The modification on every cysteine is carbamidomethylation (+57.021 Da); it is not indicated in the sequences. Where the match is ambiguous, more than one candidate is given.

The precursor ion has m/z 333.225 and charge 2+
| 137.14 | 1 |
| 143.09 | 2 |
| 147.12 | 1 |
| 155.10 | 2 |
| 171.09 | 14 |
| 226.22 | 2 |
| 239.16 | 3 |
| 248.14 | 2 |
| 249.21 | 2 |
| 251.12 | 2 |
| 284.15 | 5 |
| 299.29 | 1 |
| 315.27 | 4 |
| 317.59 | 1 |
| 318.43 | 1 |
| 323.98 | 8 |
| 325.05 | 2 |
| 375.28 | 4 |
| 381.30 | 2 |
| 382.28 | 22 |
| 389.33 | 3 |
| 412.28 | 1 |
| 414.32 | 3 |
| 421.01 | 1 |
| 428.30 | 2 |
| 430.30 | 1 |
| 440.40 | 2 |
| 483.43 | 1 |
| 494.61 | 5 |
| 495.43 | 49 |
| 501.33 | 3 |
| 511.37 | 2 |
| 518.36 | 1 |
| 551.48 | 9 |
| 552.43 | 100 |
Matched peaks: 226.22 [y(2) +AK[Label:13C(6)15N(2)]] | 382.28 [y(4) +GV] | 495.43 [y(5) +L] | 248.14 [y(5)^2] | 552.43 [y(6) +G] | 171.09 [b(2) +IG] | 284.15 [b(3) +L] | 143.09 [a(2)]
Top candidate: IGLGVAK[Label:13C(6)15N(2)] [near certain]
Modified residues: a heavy SILAC label on K7
Molecular formula: C24[13C]6H56N6[15N]2O8
Calculated mass: 664.4363 Da
Matched intensity: 74%
Protein: D-3-phosphoglycerate dehydrogenase (serA, A0A0H3KDB7)
Organism: Staphylococcus aureus
Observed mass: 664.435 Da
Residues whose order the peaks leave open: G4-V5, A6-K7

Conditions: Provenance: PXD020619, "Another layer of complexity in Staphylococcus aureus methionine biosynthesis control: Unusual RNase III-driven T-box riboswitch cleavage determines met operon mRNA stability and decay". Taxon: Staphylococcus aureus subsp. aureus str. Newman. Enzyme: trypsin. Fragmentation method: CID. Low-resolution MS/MS; allow 0.5 m/z on fragment masses.